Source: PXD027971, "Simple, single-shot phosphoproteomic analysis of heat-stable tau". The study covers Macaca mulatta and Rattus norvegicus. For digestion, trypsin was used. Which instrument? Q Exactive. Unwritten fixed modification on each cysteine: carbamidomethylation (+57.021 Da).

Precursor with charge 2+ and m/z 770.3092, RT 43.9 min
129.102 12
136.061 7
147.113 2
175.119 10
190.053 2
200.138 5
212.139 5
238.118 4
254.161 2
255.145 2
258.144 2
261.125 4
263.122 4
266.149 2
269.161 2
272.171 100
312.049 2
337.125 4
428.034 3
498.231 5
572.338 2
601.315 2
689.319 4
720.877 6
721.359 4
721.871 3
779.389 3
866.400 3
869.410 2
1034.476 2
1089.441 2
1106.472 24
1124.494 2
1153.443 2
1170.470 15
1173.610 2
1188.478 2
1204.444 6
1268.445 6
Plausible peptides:
* [+42.0106]-M[+15.9949]DVAES[+79.9663]PERDPR | good
Modified residues: acetylation on the N-terminus, oxidation on M1 and phosphorylation on S6
Molecular formula: C58H95N18O27PS
Cleavages seen: 3 of 11
Precursor neutral mass: 1538.604 Da
Residues the ladder does not order: D2-D10
Fragment assignments: 175.119 y1, 190.053 b1, 254.161 y2-H2O, 255.145 y2-NH3, 272.171 y2, 498.231 internal PERD, 1170.470 b10-H3PO4, 1204.444 b10-CH4SO, 1268.445 b10